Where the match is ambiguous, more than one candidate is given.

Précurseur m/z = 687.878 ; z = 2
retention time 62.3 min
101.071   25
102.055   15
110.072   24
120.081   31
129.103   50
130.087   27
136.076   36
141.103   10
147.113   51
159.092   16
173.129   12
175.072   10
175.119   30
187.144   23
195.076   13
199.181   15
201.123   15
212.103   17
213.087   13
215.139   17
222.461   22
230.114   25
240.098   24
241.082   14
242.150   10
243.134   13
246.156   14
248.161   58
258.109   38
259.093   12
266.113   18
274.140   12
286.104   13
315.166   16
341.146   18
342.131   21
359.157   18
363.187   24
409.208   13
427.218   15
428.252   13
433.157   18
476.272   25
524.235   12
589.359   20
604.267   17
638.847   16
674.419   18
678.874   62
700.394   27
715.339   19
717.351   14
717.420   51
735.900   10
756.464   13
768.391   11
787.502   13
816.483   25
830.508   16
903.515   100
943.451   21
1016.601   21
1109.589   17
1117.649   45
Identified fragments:
101.071 a1
102.055 imm(E)
129.103 y1-H2O
130.087 y1-NH3
147.113 y1
173.129 int IS-CO
187.144 int TI-CO
201.123 int IS
215.139 int TI
230.114 a2
240.098 b2-H2O
241.082 b2-NH3
242.150 int QL
248.161 y2
258.109 b2
315.166 int SVQ
341.146 b3-H2O
342.131 b3-NH3
359.157 b3
363.187 y3
428.252 int ISVQ
476.272 y4
589.359 y5
678.874 p-H2O^2
700.394 y6-NH3
717.420 y6
768.391 b7-H2O
816.483 y7
903.515 y8
1016.601 y9
1109.589 b10-H2O
1117.649 y10
Ranked matches:
* QETISVQLLDTK | very strong
Theoretical neutral mass: 1373.7402 Da; Explained intensity: 63%; Cleavages seen: 10 of 11; Source protein: Pappalysin-1 (PAPPA, Q13219); Position in protein: 1115-1126; Organism: Homo sapiens; Measured neutral mass: 1373.741 Da; Residues the ladder does not order: Q1-E2

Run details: The sample analysed here came from Homo sapiens. The sample: material: kidney tissue; method: LC-MS/MS, Q Exactive HF. Protease: trypsin. Fragmented using HCD.